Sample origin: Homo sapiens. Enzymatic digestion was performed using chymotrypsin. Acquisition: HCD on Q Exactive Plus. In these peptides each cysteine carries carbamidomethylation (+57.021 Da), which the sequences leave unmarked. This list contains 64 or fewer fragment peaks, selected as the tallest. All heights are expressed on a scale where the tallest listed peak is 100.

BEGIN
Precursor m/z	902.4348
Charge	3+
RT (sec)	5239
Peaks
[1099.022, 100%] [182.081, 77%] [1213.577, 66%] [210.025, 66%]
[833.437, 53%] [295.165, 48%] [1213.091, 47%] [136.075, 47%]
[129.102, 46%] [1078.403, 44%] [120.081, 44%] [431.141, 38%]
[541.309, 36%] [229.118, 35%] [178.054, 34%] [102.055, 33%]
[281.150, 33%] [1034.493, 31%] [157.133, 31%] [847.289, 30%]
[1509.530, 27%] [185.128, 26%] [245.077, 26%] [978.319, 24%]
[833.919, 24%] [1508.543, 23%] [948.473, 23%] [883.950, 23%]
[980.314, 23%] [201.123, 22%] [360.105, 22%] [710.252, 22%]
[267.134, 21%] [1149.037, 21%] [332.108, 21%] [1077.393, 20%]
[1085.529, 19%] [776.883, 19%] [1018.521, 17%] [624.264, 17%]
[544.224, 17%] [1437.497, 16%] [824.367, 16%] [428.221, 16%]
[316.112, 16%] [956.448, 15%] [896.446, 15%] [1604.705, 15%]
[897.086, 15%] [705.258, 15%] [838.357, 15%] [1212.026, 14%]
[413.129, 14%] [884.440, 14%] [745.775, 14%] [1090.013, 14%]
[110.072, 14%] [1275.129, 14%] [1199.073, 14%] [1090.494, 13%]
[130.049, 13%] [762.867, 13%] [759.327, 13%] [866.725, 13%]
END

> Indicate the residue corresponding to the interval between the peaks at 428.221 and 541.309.
Spacing 113.088 -> leucine or isoleucine (L/I), residue mass 113.084.

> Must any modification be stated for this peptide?
No modifications to list.

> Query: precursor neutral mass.
Result 2704.283 Da; calc: (m/z − 1.00728) × 3.

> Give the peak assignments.
y1 (182.08), y2 (281.15), y13²⁺ (762.87), b4 (428.22), b5 (541.31), b10 (1018.52), b14²⁺ (776.88), b15²⁺ (833.44), b16²⁺ (883.95), b17²⁺ (948.47), b19²⁺ (1034.49), b20²⁺ (1099.02), b22²⁺ (1213.09), b20-H2O²⁺ (1090.01), b20-NH3²⁺ (1090.49), precursor-H2O³⁺ (896.45), internal-EGDE (431.14), imm(E) (102.06), imm(Y) (136.08)

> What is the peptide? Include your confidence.
1) GDVRLPPPADYNKEITEGDEVEVY: near certain

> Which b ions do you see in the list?
b4, b5, b10, b14, b15, b16, b17, b19, b20 and b22.

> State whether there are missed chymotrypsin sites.
Cleavage did not occur after Y11; the total is 1.